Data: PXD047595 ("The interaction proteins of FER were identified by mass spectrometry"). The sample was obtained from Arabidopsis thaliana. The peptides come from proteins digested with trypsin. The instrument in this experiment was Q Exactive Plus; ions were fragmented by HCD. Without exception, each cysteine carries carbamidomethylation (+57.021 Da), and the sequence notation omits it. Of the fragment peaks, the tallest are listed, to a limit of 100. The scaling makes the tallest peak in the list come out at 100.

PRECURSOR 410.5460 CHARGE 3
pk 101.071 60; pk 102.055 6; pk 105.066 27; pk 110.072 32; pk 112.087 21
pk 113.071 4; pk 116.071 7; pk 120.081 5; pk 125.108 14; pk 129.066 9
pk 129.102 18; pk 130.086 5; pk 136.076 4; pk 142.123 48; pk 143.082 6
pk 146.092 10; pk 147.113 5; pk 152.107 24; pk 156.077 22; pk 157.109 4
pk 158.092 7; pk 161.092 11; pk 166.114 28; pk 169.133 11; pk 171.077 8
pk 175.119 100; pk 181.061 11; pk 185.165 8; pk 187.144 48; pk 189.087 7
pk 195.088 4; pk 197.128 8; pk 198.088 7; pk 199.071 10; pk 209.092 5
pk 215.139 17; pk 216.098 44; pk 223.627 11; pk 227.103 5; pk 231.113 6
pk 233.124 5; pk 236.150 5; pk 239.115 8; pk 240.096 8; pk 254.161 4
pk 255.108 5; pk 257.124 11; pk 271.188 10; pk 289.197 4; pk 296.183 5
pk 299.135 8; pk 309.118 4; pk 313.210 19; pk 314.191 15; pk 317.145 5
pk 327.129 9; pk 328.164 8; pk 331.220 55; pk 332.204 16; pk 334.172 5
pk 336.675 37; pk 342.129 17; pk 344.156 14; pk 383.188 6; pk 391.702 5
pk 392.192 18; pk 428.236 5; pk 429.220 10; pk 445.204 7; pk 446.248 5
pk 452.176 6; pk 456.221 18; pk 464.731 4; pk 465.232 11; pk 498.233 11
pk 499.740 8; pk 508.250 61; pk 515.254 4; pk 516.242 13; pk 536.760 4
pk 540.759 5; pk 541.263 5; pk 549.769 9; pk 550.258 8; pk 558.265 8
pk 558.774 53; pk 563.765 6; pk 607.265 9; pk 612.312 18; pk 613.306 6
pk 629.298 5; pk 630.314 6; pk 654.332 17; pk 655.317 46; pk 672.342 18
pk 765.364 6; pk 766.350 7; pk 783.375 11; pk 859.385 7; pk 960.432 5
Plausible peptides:
- LTSQQPEDRR [firm, 99%]
Modifications: none
Formula: C49H84N18O19
Calculated mass: 1228.6160 Da
Error: +0.1 ppm
Matched intensity: 64%
Neutral mass: 1228.616 Da
Ions assigned: 175.119 y(1), 331.220 y(2), 166.114 y(2)++, 446.248 y(3), 223.627 y(3)++, 672.342 y(5), 336.675 y(5)++, 464.731 y(7)++, 508.250 y(8)++, 558.774 y(9)++, 215.139 b(2), 157.109 y(1)-H2O, 158.092 y(1)-NH3, 313.210 y(2)-H2O, 314.191 y(2)-NH3, 428.236 y(3)-H2O, 429.220 y(3)-NH3, 558.265 y(4)-NH3, 654.332 y(5)-H2O, 655.317 y(5)-NH3, 328.164 y(5)-NH3++, 783.375 y(6)-NH3, 391.702 y(6)-H2O++, 392.192 y(6)-NH3++, 456.221 y(7)-NH3++, 499.740 y(8)-NH3++, 549.769 y(9)-H2O++, 550.258 y(9)-NH3++, 197.128 b(2)-H2O, 541.263 b(5)-NH3, 187.144 a(2), 161.092 int(TS-CO), 171.077 int(TS-H2O), 189.087 int(TS), 198.088 int(SQ-H2O), 209.092 int(PE-H2O), 216.098 int(SQ), 227.103 int(PE), 257.124 int(QQ), 299.135 int(TSQ-H2O), 317.145 int(TSQ), 342.129 int(PED), 344.156 int(SQQ), 445.204 int(TSQQ), 498.233 int(PEDR), 101.071 Q immonium, 102.055 E immonium, 112.087 R-NH3 immonium